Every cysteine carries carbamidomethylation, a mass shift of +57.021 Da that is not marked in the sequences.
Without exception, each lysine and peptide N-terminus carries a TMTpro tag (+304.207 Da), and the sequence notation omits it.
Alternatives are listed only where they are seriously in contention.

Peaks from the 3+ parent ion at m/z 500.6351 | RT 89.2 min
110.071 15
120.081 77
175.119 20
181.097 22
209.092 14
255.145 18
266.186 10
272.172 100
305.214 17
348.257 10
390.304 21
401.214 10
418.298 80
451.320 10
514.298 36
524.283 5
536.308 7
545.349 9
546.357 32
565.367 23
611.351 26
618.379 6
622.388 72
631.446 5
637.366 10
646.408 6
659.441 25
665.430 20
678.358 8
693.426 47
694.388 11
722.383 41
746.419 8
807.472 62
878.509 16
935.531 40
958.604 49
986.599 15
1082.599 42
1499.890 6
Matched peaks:
175.119  y1 +R
272.172  y2 +P
401.214  y3 +E
514.298  y4 +L
611.351  y5 +P
694.388  y6 +T[Dehydrated]
807.472  y7 +L
878.509  y8 +A
935.531  y9 +G
1082.599  y10 +F
418.298  b1 +L
565.367  b2 +F
622.388  b3 +G
693.426  b4 +A
986.599  b7 +LT[Dehydrated]P
255.145  y2-NH3
390.304  a1
665.430  a4
958.604  a7
1499.890  prec
181.097  int. T[Dehydrated]P
120.081  F immonium
305.214  whole tag
Proposed peptide: LFGALT[Dehydrated]PLEPR (0.90)
Monoisotopic mass: 1498.8832 Da
Mass error: +0.2 ppm
Cleavages seen: 10 of 10
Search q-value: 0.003
Protein: AP-3 complex subunit delta-1 (Ap3d1, F7F0K5)
Taxon: Rattus norvegicus

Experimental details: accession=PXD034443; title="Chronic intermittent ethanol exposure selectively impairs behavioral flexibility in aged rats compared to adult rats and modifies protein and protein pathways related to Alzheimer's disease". Source organism: Rattus norvegicus. The sample: material: hippocampus; time: young adult (8 weeks old at start); tmt mix: ethanol gavage and water gavage rats; fraction: 19. Peptides were produced with trypsin as the protease. Instrument = Q Exactive HF.